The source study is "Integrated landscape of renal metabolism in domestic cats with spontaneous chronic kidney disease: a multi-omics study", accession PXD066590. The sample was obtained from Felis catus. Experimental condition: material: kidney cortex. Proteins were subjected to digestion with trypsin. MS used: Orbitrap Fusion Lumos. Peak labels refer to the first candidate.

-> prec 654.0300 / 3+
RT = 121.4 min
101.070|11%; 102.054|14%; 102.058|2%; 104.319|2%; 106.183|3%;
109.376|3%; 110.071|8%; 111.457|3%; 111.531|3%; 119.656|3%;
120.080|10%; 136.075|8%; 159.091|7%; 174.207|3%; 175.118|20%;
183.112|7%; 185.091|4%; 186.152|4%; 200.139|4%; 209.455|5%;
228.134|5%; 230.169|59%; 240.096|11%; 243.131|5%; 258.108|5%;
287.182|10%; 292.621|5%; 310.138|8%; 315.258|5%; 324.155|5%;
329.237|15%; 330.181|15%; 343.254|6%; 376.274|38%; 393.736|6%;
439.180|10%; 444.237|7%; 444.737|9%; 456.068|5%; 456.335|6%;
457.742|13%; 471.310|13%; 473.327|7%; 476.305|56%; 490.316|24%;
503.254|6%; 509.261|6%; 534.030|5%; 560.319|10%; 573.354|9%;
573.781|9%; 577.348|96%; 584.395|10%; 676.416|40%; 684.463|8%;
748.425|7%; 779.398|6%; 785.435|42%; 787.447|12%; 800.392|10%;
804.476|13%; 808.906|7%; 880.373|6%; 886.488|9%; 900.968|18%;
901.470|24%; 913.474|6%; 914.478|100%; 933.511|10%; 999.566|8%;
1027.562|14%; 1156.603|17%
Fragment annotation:
914.478: b6
577.348: y3
230.169: intact tag
476.305: b2
785.435: b5
676.416: y4
376.274: y1
490.316: y2
1156.603: b8
329.237: b1
1027.562: b7
102.054: immonium E
804.476: y5
787.447: y5-NH3
101.070: immonium Q
240.096: int(EQ-H2O)
933.511: y6
120.080: immonium F
439.180: int(PPDE)
560.319: y3-NH3
886.488: a6
573.354: b3
310.138: int(PPD)
999.566: a7
393.736: y5-H2O 2+
228.134: int(QV)
258.108: int(EQ)
243.131: int(EI)
200.139: int(QV-CO)
Leading candidate: [TMT6plex]-VFPPDEIEQVSNK[TMT6plex]
Match confidence: confident, 99%
Next best: none close
Theoretical neutral mass: 1959.0719 Da | Error: -1.9 ppm | Matched intensity: 67% | Cleavages seen: 11 of 12 | Protein: Mitochondrial carrier 1 (MTCH1, A0ABI7Z5P4) | Taxon: Felis catus